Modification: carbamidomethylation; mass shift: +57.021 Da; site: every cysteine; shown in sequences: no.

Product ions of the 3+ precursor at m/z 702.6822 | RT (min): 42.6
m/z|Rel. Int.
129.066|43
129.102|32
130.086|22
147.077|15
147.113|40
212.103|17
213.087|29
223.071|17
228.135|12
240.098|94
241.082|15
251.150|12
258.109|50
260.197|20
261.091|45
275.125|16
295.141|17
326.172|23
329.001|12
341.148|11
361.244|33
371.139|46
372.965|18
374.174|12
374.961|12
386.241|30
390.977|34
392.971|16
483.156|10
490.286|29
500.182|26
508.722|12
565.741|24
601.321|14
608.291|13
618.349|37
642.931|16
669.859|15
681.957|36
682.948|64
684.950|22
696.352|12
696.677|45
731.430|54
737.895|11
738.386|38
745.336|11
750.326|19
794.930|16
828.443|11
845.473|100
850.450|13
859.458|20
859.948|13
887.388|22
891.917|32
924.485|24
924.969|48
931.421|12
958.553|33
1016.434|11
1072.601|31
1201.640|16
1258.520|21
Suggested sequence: EQMELHHQ(deam)NLNLQETLK
Posterior probability: 0.95
Competing matches: EQMELHHQN(deam)LNLQETLK 0.05
Too few site-determining ions to place the modification firmly.
Modifications: deamidation on Q8; Elemental formula: C89H144N26O31S; Theoretical neutral mass: 2105.0212 Da; Precursor error: +1.7 ppm; Bonds covered: 15 of 16; Source protein: Oxidized low-density lipoprotein receptor 1 (OLR1, P78380); Position in protein: 119-135; Protein's organism: Homo sapiens; Neutral mass: 2105.025 Da; Residues the ladder does not order: E1-Q2
Assigned peaks (top candidate):
129.102 → y1-H2O
130.086 → y1-NH3
147.113 → y1
228.135 → NL internal
240.098 → b2-H2O
241.082 → b2-NH3
251.150 → LH internal
258.109 → b2
260.197 → y2
261.091 → ME internal
275.125 → HH internal
361.244 → y3
371.139 → b3-H2O
374.174 → MEL internal
490.286 → y4
500.182 → b4-H2O
508.722 → b8-H2O^2+
565.741 → b9-H2O^2+
601.321 → y10^2+
618.349 → y5
669.859 → y11^2+
696.677 → prec-H2O^3+
731.430 → y6
738.386 → y12^2+
750.326 → b6-H2O
794.930 → y13^2+
828.443 → y7-NH3
845.473 → y7
850.450 → y14-H2O^2+
859.458 → y14^2+
887.388 → b7-H2O
924.969 → y15^2+
958.553 → y8
1016.434 → b8-H2O
1072.601 → y9
1201.640 → y10

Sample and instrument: Taxon: Homo sapiens. The sample was digested using trypsin. Ion dissociation was performed by HCD.